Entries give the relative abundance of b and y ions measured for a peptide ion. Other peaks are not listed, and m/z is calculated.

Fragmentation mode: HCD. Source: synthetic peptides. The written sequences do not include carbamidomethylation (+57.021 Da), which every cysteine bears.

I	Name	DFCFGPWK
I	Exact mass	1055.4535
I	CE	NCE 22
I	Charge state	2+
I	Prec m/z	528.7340
    Peak m/z        Abund          Ion
     147.113          116           y1
     263.103          349           b2
     333.192           33           y2
     397.686          314         y6^2
     423.133          277           b3
     430.245          109           y3
     471.221          110         y7^2
     487.266          367           y4
     570.202           27           b4
     627.223           40           b5
     634.335          570           y5
     724.276            9           b6
     794.365         1000           y6
     910.355           41           b7
     941.434            4           y7
$$$$

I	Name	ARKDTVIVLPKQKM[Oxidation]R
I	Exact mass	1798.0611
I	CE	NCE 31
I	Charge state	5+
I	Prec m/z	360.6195
    Peak m/z        Abund          Ion
     175.119          222           y1
     228.146           21           b2
     236.137           39         b4^2
     236.139           39         y5^3
     268.490           44         y6^3
     286.661           23         b5^2
     322.154           35           y2
     336.195          163         b6^2
     353.705          204         y5^2
     356.240           60           b3
     392.737          205         b7^2
     402.231         1000         y6^2
     442.272           46         b8^2
     450.249          100           y3
     458.773           86         y7^2
     471.267           94           b4
     508.308           28         y8^2
     564.850           11         y9^2
     572.315           91           b5
     578.308          265           y4
     671.383          278           b6
     706.403          102           y5
     739.464           69        b13^2
     784.468          157           b7
     786.469           16        y13^2
     803.456           39           y6
     883.536           10           b8
$$$$

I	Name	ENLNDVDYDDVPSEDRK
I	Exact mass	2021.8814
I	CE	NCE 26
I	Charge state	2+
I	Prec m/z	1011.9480
    Peak m/z        Abund          Ion
     244.093           90           b2
     303.214          224           y2
     357.177           63           b3
     418.241           78           y3
     471.220           26           b4
     586.247          142           b5
     634.315           48           y5
     685.315          107           b6
     719.328           46        y12^2
     731.368         1000           y6
     776.842           23        y13^2
     800.342          174           b7
     830.437          410           y7
     833.863          149        y14^2
     890.405          214        y15^2
     938.895           18        b16^2
     945.464          218           y8
     947.427           99        y16^2
     963.405           48           b8
    1060.491          143           y9
    1078.432           78           b9
    1193.459          192          b10
    1223.554          263          y10
    1292.528          152          b11
    1338.581          276          y11
    1437.649          110          y12
    1552.676           54          y13
    1666.719           17          y14
$$$$

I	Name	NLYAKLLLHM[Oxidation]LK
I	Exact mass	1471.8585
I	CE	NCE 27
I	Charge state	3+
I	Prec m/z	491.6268
    Peak m/z        Abund          Ion
     147.113           25           y1
     228.134          144           b2
     260.197           20           y2
     272.649           36         y4^2
     329.191           21         y5^2
     385.733            8         y6^2
     391.198           49           b3
     407.232           46           y3
     442.275           29         y7^2
     462.235            7           b4
     506.323           96         y8^2
     541.841          208         y9^2
     544.291          157           y4
     623.373         1000        y10^2
     657.375          141           y5
     663.884            8        b11^2
     679.915          108        y11^2
     703.414           33           b6
     770.459          108           y6
     816.498           21           b7
     883.543           83           y7
    1011.638            8           y8
$$$$

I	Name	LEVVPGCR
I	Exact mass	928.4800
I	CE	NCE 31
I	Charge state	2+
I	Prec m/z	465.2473
    Peak m/z        Abund          Ion
     175.119           66           y1
     243.134          833           b2
     245.116          121         y4^2
     294.650            7         y5^2
     335.150            8           y2
     342.202          265           b3
     392.171           32           y3
     441.271            7           b4
     489.224         1000           y4
     588.292          281           y5
     687.361          461           y6
     816.403           90           y7
$$$$